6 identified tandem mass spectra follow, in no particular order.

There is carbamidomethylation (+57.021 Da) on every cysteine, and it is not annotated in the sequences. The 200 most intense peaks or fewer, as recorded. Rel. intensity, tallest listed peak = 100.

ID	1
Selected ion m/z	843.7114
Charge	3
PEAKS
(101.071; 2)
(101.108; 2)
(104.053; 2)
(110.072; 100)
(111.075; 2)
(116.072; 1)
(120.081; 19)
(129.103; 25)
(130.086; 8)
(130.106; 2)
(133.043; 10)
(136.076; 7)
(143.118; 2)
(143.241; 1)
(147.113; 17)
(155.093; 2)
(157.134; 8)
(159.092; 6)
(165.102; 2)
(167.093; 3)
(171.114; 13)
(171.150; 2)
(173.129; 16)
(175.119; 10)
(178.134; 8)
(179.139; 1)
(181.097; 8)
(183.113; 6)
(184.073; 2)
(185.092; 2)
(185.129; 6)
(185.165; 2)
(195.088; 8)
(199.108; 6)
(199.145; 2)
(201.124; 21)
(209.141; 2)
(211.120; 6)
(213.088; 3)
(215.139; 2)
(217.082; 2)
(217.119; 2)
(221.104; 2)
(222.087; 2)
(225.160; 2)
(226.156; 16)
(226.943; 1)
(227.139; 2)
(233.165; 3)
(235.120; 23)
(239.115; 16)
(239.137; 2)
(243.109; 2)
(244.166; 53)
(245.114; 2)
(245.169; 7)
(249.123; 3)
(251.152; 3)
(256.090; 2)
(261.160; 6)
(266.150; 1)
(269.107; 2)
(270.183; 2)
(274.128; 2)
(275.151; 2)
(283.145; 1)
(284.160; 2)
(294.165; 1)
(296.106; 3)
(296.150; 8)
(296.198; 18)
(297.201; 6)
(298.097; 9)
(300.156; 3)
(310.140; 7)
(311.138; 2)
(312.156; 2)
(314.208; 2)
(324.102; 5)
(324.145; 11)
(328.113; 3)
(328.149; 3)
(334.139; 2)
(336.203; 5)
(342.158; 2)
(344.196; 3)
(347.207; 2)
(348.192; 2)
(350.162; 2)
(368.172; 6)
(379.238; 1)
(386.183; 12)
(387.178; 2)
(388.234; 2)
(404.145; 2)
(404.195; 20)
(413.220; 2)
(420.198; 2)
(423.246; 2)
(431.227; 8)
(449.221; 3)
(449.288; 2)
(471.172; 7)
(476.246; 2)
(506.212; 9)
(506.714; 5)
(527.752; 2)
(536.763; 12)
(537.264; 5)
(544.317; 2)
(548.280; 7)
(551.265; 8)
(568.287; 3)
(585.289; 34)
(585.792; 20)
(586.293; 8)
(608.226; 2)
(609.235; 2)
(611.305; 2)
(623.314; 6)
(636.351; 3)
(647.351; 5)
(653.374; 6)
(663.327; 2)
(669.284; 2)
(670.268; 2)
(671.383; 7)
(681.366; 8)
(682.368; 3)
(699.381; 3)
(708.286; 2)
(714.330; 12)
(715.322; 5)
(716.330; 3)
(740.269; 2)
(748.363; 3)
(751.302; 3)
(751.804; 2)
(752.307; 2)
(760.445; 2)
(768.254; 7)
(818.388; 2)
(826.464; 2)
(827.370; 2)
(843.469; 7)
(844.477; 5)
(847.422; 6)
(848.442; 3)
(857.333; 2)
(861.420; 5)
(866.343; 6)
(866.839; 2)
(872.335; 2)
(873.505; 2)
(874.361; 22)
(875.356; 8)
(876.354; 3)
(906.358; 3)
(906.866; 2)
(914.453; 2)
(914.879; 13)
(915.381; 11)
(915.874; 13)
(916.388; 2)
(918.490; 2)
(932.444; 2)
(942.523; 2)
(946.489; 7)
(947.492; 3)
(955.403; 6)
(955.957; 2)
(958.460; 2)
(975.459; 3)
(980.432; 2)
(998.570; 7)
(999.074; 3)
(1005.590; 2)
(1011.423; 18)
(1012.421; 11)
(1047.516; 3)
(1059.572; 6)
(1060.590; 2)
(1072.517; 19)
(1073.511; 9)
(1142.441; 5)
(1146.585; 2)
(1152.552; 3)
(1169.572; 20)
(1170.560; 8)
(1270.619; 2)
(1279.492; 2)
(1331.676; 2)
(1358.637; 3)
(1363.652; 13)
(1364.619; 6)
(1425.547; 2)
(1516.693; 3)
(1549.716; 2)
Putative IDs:
1. LSIFTHPTESGNTMHCYFCPK via the M+2 peak, 99%
Explained intensity: 57%
Fragment assignments:
mz,ion
101.108,K immonium
104.053,M immonium
110.072,H immonium
111.075,H immonium isotope
120.081,F immonium
129.103,y1-H2O
130.086,y1-NH3
130.106,y1-H2O isotope
133.043,C(cam) immonium
136.076,Y immonium
147.113,y1
171.114,internal PT-CO
173.129,a2
181.097,internal PT-H2O
183.113,b2-H2O
199.108,internal PT
201.124,b2
211.120,internal TH-CO
217.082,internal ES
221.104,internal TH-H2O
226.156,y2-H2O
227.139,y2-NH3
233.165,internal IF-CO
235.120,internal HP
239.115,internal TH
244.166,y2
245.169,y2 isotope
249.123,internal FT
261.160,internal IF
269.107,internal MH
283.145,internal YF-CO
296.106,internal CY-CO
296.198,b3-H2O
297.201,b3-H2O isotope
298.097,internal HC
310.140,internal PTE-H2O
311.138,internal YF
314.208,b3
324.102,internal CY
328.149,internal PTE
348.192,internal SIF
386.183,y3-H2O
404.195,y3
471.172,internal CYF
506.212,y7^2+
506.714,y7^2+ isotope
544.317,b5-H2O
548.280,b10-H2O^2+
551.265,y4
608.226,internal HCYF
609.235,internal HCYF isotope
670.268,y10-H2O^2+
671.383,a6
681.366,b6-H2O
682.368,b6-H2O isotope
699.381,b6
714.330,y5
751.302,y12^2+
751.804,y12^2+ isotope
752.307,y12^2+ 2nd isotope
818.388,b15-H2O^2+
857.333,y6-NH3
866.343,y14^2+
866.839,y14^2+ isotope
874.361,y6
906.358,y15-NH3^2+
906.866,y15-NH3^2+ isotope
914.879,y15^2+
915.381,y15^2+ isotope
980.432,b17-NH3^2+
1011.423,y7
1012.421,y7 isotope
1142.441,y8
1152.552,b11-H2O
1516.693,b14

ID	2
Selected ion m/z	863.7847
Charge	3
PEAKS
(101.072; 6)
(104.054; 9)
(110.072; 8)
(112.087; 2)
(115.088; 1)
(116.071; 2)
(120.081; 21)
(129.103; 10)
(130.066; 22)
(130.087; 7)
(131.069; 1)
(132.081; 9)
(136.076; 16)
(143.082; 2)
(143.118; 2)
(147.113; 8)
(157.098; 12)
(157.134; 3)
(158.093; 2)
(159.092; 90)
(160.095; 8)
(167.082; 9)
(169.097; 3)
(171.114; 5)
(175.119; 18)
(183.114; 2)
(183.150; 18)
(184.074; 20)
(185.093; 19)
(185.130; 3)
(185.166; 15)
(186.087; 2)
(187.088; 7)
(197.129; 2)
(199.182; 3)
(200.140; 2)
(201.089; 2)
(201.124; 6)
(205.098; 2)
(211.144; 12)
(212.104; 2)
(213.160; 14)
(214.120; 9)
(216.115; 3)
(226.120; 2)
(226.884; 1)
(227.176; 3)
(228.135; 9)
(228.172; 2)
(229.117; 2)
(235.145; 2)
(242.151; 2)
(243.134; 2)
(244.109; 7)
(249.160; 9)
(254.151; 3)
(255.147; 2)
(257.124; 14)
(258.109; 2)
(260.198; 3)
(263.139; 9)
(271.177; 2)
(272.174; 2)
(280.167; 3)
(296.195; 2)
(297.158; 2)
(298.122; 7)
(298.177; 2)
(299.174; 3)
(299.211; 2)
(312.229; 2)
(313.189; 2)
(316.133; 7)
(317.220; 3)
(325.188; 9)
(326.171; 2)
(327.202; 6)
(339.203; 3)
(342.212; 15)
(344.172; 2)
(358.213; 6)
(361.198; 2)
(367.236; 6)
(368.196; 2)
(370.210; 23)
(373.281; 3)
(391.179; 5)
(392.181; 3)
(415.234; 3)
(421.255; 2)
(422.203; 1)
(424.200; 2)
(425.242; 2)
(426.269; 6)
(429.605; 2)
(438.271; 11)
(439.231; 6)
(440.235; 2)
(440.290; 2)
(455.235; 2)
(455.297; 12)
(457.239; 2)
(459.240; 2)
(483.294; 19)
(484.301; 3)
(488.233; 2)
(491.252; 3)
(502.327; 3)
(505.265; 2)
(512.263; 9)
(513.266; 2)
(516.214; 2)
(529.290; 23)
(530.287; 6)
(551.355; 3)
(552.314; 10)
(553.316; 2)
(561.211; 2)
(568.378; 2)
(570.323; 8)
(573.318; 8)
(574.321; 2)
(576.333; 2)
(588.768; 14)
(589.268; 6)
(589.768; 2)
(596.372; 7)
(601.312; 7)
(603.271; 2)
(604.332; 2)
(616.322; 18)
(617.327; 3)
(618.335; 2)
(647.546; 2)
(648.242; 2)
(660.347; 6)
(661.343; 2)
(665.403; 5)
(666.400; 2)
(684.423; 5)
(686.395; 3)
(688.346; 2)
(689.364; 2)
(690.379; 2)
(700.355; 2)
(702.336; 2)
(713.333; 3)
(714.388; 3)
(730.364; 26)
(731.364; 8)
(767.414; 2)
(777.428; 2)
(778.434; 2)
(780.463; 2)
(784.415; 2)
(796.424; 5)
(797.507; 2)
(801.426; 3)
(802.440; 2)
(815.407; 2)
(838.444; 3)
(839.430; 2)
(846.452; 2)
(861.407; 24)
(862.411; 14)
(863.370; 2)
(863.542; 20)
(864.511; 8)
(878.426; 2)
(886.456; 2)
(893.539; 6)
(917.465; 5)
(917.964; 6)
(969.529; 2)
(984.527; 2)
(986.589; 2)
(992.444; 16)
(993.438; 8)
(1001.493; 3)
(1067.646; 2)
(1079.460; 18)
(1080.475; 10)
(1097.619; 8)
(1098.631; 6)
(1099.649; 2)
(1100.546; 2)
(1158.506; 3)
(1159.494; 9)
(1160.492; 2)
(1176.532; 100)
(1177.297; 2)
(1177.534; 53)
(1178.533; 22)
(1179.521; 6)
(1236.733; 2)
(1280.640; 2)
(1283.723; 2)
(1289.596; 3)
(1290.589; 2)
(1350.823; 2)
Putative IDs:
1. LGGAAILSPIFGW[Oxidation]LPSMMNSPAWR via the M+1 peak, 98%
Explained intensity: 58%
Fragment assignments:
mz,ion
104.054,M immonium
112.087,R-NH3 immonium
115.088,internal AA-CO
120.081,F immonium
143.082,internal AA
143.118,a2
157.098,internal SP-CO
157.134,internal AI-CO
158.093,y1-NH3
159.092,W immonium
160.095,W immonium isotope
167.082,internal SP-H2O
169.097,internal PA
171.114,b2
175.119,y1
183.114,internal LS-H2O
183.150,internal PI-CO
185.093,internal SP
185.130,internal AI
186.087,internal GGA
199.182,internal IL-CO
200.140,a3
201.124,internal LS
205.098,internal FG
211.144,internal PI
227.176,internal IL
228.135,b3
257.124,internal GGAA
271.177,a4
280.167,internal LSP-H2O
298.122,internal PSM-H2O
298.177,internal LSP
299.174,b4
313.189,internal GAAI
316.133,internal PSM
342.212,a5
344.172,y2-NH3
358.213,internal PIF
361.198,y2
370.210,b5
415.234,internal PIFG
422.203,y7-H2O^2+
455.297,a6
483.294,b6
484.301,b6 isotope
512.263,y4-NH3
513.266,y4-NH3 isotope
529.290,y4
588.768,y10^2+
589.268,y10^2+ isotope
589.768,y10^2+ 2nd isotope
596.372,b7
616.322,y5
617.327,y5 isotope
618.335,y5 2nd isotope
665.403,b8-H2O
713.333,y6-NH3
730.364,y6
731.364,y6 isotope
780.463,b9
861.407,y7
862.411,y7 isotope
893.539,b10
992.444,y8
1158.506,y10-H2O
1159.494,y10-NH3
1160.492,y10-NH3 isotope
1176.532,y10
1177.534,y10 isotope
1178.533,y10 2nd isotope

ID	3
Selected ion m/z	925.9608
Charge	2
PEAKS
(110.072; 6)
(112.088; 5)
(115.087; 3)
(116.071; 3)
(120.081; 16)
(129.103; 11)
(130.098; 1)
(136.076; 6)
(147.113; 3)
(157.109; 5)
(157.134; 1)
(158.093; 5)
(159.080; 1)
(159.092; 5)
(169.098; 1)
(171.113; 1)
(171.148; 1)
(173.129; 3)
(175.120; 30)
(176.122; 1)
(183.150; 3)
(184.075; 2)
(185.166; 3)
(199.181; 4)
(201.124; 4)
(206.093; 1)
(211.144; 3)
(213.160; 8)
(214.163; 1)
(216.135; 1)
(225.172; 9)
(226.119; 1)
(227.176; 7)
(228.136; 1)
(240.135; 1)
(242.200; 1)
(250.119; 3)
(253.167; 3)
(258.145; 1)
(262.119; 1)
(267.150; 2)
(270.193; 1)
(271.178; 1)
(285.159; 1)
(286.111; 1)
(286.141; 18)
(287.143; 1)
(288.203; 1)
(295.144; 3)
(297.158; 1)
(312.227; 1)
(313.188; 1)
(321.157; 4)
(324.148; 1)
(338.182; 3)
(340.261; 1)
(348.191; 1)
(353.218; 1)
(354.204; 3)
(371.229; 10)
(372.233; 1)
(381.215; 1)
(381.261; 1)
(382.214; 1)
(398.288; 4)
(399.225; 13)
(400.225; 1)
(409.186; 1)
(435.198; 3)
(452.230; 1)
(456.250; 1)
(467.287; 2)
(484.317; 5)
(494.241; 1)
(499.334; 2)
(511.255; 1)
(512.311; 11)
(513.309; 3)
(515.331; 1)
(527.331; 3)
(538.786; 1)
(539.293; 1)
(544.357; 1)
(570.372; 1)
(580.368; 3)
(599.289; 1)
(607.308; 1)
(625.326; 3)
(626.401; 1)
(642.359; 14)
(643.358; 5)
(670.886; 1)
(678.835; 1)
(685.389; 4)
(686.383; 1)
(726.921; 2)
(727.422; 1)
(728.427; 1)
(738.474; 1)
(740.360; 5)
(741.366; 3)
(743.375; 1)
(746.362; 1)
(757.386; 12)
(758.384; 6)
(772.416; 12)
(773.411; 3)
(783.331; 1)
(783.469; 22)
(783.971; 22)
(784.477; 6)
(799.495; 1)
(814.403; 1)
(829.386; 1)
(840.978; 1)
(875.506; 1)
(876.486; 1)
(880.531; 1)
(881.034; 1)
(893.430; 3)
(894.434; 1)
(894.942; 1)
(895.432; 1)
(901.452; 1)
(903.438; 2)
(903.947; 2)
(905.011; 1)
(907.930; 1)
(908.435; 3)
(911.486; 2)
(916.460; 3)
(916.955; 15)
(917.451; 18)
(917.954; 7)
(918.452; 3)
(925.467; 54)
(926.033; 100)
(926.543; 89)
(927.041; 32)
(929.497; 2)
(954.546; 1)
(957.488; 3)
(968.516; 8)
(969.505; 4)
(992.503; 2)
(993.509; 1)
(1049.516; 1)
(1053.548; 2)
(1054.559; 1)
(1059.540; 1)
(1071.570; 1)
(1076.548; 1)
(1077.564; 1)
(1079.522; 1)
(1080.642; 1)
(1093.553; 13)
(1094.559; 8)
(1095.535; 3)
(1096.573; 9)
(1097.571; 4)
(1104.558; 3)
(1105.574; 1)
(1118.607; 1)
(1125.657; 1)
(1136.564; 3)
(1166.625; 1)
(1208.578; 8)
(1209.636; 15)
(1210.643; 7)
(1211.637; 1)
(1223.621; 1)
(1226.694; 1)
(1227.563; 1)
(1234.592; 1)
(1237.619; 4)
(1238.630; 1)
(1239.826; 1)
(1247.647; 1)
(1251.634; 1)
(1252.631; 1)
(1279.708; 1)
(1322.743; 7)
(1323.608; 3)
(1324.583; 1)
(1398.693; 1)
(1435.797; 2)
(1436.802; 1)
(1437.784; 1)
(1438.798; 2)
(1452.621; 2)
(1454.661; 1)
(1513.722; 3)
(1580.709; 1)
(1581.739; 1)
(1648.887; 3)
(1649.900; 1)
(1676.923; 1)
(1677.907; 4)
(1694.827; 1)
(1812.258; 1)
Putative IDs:
1. RIKEDDTVFFFNYR via the M+1 peak, 99%
Explained intensity: 33%
Fragment assignments:
mz,ion
112.088,R-NH3 immonium
120.081,F immonium
136.076,Y immonium
157.109,y1-H2O
158.093,y1-NH3
175.120,y1
176.122,y1 isotope
242.200,a2
253.167,b2-NH3
270.193,b2
321.157,y2-NH3
338.182,y2
348.191,internal TVF
353.218,internal IKE-H2O
371.229,internal IKE
372.233,internal IKE isotope
381.261,b3-NH3
398.288,b3
409.186,internal FFN
435.198,y3-NH3
452.230,y3
499.334,a4
527.331,b4
599.289,y4
625.326,b5-NH3
642.359,b5
643.358,b5 isotope
740.360,b6-NH3
741.366,b6-NH3 isotope
746.362,y5
757.386,b6
758.384,b6 isotope
893.430,y6
894.434,y6 isotope
895.432,y6 2nd isotope
916.460,precursor-H2O^2+
916.955,precursor-NH3^2+
917.451,precursor-NH3^2+ isotope
917.954,precursor-NH3^2+ 2nd isotope
918.452,precursor-NH3^2+ 3rd isotope
925.467,precursor^2+
957.488,b8
992.503,y7
993.509,y7 isotope
1093.553,y8
1094.559,y8 isotope
1104.558,b9
1208.578,y9
1251.634,b10
1252.631,b10 isotope
1323.608,y10
1398.693,b11

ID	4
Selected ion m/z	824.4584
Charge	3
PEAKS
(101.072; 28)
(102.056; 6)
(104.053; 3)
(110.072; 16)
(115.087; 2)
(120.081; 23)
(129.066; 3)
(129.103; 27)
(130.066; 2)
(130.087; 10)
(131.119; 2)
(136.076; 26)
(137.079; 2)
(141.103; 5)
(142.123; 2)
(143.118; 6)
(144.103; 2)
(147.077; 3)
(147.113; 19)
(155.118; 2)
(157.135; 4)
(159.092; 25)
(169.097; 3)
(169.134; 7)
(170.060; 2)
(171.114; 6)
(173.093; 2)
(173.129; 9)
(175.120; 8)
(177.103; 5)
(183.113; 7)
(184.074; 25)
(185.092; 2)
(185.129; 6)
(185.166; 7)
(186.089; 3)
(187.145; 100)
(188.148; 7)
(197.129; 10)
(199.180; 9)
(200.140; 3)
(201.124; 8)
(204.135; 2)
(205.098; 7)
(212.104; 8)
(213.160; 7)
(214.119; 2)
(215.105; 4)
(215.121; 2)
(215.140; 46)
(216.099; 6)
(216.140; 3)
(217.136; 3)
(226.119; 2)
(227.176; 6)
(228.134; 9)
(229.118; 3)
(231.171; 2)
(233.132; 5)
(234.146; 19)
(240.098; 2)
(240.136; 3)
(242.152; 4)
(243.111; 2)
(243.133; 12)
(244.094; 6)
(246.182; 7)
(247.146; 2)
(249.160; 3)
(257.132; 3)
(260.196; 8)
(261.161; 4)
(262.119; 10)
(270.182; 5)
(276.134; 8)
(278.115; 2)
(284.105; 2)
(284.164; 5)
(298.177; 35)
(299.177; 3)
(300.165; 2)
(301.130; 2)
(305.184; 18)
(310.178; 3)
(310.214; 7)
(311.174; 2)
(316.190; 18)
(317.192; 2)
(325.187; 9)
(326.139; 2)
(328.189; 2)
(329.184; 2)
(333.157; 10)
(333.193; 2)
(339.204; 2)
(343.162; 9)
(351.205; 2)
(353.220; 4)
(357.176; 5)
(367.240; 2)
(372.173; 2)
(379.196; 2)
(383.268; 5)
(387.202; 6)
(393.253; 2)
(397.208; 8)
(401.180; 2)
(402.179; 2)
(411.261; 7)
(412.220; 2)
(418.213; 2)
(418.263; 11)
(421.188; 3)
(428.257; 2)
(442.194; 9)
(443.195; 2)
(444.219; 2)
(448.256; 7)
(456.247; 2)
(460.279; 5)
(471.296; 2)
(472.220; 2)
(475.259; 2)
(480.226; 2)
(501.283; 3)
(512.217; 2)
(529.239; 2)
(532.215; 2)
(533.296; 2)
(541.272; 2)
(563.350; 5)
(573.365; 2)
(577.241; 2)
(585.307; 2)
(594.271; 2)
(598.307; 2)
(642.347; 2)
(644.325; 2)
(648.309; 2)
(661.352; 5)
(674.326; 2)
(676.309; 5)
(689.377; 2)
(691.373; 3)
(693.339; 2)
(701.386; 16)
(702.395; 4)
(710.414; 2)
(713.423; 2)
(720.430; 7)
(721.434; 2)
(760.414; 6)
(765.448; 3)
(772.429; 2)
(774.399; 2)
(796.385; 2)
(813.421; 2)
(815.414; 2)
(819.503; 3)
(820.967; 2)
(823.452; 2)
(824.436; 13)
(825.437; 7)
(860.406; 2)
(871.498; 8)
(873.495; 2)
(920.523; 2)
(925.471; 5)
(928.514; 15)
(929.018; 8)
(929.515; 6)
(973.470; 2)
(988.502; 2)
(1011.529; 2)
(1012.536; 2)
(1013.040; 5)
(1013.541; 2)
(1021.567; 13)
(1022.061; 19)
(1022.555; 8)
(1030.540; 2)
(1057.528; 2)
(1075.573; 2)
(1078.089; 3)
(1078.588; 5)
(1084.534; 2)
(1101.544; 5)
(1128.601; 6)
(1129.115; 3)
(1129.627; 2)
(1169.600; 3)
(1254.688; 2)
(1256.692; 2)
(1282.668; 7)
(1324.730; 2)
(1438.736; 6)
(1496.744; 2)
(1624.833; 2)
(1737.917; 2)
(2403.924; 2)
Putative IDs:
1. TLTIWNTNTSRPVLIVQDIASK via the M+1 peak, 95%
Explained intensity: 51%
Fragment assignments:
mz,ion
101.072,Q immonium
129.103,y1-H2O
130.087,y1-NH3
147.113,y1
157.135,internal IA-CO
159.092,W immonium
185.129,internal IA
185.166,internal VL-CO
187.145,a2
188.148,a2 isotope
197.129,b2-H2O
199.180,internal LI-CO
200.140,internal VQ-CO
201.124,y4-NH3^2+
213.160,internal VL
215.140,b2
216.099,internal NT
227.176,internal LI
228.134,internal VQ
229.118,internal DI
234.146,y2
244.094,internal QD
298.177,b3-H2O
299.177,b3-H2O isotope
301.130,internal WN
305.184,y3
310.214,internal PVL
316.190,b3
317.192,b3 isotope
343.162,internal VQD
357.176,internal QDI
402.179,internal WNT
411.261,b4-H2O
418.263,y4
428.257,y8-H2O^2+
456.247,internal IVQD
533.296,y5
644.325,y6-NH3
661.352,y6
713.423,y13^2+
760.414,y7
813.421,b7-NH3
820.967,y15^2+
871.498,y16^2+
873.495,y8
928.514,y17^2+
929.018,y17^2+ isotope
929.515,y17^2+ 2nd isotope
1013.040,y18-NH3^2+
1013.541,y18-NH3^2+ isotope
1021.567,y18^2+
1022.061,y18^2+ isotope
1022.555,y18^2+ 2nd isotope
1078.089,y19^2+
1078.588,y19^2+ isotope
1128.601,y20^2+

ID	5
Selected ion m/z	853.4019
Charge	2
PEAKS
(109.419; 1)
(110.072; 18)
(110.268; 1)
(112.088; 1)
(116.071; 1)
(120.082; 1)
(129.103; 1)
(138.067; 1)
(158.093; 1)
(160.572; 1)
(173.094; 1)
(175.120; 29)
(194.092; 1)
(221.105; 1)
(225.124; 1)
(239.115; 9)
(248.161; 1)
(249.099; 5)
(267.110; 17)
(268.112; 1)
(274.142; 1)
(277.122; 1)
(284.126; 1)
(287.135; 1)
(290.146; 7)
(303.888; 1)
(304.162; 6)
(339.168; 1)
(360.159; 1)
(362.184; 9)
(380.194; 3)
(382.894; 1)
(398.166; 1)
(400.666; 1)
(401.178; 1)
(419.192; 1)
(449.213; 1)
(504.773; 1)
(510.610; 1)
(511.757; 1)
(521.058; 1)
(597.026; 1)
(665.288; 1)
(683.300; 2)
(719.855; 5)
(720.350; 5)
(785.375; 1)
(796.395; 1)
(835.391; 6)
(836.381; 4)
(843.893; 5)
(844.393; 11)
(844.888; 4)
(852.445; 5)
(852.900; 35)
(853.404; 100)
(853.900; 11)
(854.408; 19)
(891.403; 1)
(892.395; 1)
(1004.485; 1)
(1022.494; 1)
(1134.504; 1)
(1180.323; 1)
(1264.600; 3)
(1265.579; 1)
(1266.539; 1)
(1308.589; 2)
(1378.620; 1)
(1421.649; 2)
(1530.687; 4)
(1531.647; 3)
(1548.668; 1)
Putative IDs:
1. HELSSELGYNREDR via the M+1 peak, 99%
Explained intensity: 86%
Fragment assignments:
mz,ion
110.072,H immonium
112.088,R-NH3 immonium
158.093,y1-NH3
175.120,y1
239.115,a2
249.099,b2-H2O
267.110,b2
268.112,b2 isotope
290.146,y2
362.184,b3-H2O
380.194,b3
401.178,y3-H2O
419.192,y3
449.213,b4-H2O
511.757,y8^2+
665.288,b6-H2O
683.300,b6
719.855,y12^2+
720.350,y12^2+ isotope
796.395,b7
835.391,b8-H2O
843.893,precursor-H2O^2+
844.393,precursor-NH3^2+
844.888,precursor-NH3^2+ isotope
852.900,precursor^2+
853.404,precursor^2+ isotope
853.900,precursor^2+ 2nd isotope
854.408,precursor^2+ 3rd isotope
891.403,y7-H2O
892.395,y7-NH3
1004.485,y8-H2O
1022.494,y8
1134.504,y9-NH3
1308.589,y11-NH3
1421.649,y12-NH3
1530.687,b13

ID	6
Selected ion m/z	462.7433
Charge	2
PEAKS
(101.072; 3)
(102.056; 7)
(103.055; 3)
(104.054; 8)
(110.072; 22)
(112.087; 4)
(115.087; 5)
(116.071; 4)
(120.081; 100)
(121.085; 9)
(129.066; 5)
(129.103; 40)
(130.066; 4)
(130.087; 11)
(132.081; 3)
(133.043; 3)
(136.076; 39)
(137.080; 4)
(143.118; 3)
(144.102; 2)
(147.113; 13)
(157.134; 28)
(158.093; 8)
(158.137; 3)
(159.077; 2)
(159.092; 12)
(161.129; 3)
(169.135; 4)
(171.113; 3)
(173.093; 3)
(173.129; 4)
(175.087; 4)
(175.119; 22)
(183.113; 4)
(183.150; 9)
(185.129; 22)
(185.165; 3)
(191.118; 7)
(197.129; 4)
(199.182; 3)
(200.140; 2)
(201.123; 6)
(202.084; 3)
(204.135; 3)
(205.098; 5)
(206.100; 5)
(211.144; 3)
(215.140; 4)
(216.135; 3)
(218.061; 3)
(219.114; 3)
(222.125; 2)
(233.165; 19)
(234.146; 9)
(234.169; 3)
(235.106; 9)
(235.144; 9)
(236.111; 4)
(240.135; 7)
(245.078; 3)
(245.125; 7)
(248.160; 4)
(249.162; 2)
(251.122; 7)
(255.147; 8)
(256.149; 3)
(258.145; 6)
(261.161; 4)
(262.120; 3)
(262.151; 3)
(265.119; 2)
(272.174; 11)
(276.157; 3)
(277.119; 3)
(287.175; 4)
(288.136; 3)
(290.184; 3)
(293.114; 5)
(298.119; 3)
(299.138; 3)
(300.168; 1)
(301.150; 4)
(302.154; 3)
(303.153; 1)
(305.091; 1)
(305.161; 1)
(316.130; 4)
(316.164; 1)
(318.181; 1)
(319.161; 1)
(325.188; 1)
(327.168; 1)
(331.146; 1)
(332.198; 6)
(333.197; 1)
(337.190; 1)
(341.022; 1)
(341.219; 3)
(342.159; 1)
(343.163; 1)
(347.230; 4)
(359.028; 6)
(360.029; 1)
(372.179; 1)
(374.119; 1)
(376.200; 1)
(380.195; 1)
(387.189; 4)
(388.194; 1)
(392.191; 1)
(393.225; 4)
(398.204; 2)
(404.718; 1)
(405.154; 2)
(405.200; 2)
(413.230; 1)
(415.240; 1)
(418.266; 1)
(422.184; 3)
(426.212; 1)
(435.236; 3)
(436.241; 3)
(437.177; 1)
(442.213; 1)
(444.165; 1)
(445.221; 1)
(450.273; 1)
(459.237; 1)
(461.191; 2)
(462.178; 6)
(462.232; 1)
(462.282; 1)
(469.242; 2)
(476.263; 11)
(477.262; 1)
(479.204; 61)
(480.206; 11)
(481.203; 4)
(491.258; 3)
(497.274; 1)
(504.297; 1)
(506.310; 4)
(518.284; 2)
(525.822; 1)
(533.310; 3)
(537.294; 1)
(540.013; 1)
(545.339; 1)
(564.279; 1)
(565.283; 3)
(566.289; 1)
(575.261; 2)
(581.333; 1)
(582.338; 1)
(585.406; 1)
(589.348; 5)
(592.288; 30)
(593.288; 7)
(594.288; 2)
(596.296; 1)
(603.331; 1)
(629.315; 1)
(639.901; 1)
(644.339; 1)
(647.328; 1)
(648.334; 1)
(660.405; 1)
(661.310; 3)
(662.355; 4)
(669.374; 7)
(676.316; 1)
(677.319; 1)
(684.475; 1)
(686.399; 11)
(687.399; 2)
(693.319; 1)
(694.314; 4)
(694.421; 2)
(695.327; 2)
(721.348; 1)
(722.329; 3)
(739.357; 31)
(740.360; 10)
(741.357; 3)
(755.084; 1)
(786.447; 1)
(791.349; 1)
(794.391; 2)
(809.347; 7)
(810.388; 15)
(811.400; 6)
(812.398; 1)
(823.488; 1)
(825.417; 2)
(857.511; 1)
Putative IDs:
1. LAFIGCSR via the M+1 peak, 99%
Explained intensity: 44%
Fragment assignments:
mz,ion
112.087,R-NH3 immonium
120.081,F immonium
121.085,F immonium isotope
133.043,C(cam) immonium
143.118,internal IG-CO
157.134,a2
158.093,y1-NH3
158.137,a2 isotope
171.113,internal IG
175.119,y1
185.129,b2
191.118,internal AF-CO
218.061,internal GC
219.114,internal AF
233.165,internal FI-CO
234.169,internal FI-CO isotope
245.125,y2-NH3
261.161,internal FI
262.151,y2
288.136,y5-NH3^2+
305.091,internal GCS
318.181,internal FIG
331.146,internal IGC
332.198,b3
405.154,y3-NH3
422.184,y3
461.191,y4-H2O
479.204,y4
480.206,y4 isotope
575.261,y5-NH3
592.288,y5
593.288,y5 isotope
594.288,y5 2nd isotope
721.348,y6-H2O
722.329,y6-NH3
739.357,y6
740.360,y6 isotope
741.357,y6 2nd isotope
810.388,y7

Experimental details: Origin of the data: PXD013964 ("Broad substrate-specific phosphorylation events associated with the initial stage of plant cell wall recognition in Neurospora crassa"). Organism(s): Neurospora crassa. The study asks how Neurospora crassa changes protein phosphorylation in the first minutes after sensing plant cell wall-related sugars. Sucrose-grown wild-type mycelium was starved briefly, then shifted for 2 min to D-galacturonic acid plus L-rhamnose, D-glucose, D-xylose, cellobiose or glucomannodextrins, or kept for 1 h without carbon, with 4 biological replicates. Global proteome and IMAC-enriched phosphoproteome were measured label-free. Sample details: strain: FGSC 2489; genotype: wild type; medium: Vogel's salts, pre-grown on 2% sucrose; treatment: cellobiose; dose: 0.5%; time: 2 minute. The enzyme used for digestion was trypsin. The mass spectrometer used for acquisition was Q Exactive.